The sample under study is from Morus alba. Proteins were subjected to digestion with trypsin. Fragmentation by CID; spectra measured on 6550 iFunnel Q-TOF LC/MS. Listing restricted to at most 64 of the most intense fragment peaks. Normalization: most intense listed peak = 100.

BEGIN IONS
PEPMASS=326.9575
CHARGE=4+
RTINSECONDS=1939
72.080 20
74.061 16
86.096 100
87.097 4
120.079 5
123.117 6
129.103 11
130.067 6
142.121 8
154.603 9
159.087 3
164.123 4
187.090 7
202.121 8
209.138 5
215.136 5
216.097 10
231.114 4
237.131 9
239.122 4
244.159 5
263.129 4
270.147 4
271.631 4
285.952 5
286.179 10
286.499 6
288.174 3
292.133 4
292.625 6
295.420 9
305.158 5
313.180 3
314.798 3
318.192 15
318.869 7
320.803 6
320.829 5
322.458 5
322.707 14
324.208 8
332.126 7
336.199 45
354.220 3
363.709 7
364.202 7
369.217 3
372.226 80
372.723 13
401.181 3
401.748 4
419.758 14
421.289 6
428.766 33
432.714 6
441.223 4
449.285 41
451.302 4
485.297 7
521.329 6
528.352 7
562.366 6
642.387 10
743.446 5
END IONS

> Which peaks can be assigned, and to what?
74.061: y1++; 528.352: y5; 642.387: y6; 743.446: y7; 372.226: y7++; 428.766: y8++; 286.179: y8+++; 237.131: b2; 336.199: b3; 449.285: b4; 562.366: b5; 129.103: y1-H2O; 363.709: y7-NH3++; 419.758: y8-H2O++; 318.192: b3-H2O; 209.138: a2; 421.289: a4; 322.458: precursor-H2O++++; 216.097: int(TN); 72.080: immonium V; 86.096: immonium L/I

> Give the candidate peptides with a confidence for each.
HVVLITNVKPGK
Confidence: very high, 99%

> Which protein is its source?
Putative methionine--tRNA ligase (L484_011249, W9RLU8, Morus notabilis), residues 274 to 285.

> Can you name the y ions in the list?
y1, y5, y6, y7 and y8.